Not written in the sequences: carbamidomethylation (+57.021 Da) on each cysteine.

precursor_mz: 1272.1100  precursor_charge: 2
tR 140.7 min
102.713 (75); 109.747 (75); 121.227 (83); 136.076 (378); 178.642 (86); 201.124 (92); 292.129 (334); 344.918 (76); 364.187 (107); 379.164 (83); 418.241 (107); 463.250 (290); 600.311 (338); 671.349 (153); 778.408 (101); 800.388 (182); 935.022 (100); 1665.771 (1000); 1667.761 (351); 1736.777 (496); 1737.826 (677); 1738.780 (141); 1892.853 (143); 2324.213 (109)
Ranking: {"SLYQSAGVAPESFEYIEAHGTGTK as its M+1 isotope": "very likely, 90%"}
PTMs: none
Theoretical neutral mass: 2541.2023 Da
Taxon: Homo sapiens
Neutral mass: 2542.205 Da (M+1 peak)
Matched peaks: 136.08: immonium Y, 201.12: b2, 292.13: internal-YQ, 364.19: b3, 379.16: internal-YQS, 463.25: y5, 600.31: y6, 671.35: y7, 800.39: y8, 1665.77: y15

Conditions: Source species: Homo sapiens. Recorded for this sample: material: formalin-fixed paraffin-embedded tumor tissue; clinical group: diffuse large B-cell lymphoma; mixed: patient tumor and super-SILAC cell line standard; extract: tryptic peptides, strong anion exchange fractionation. Proteolysis: trypsin. Peptide fragmentation: HCD.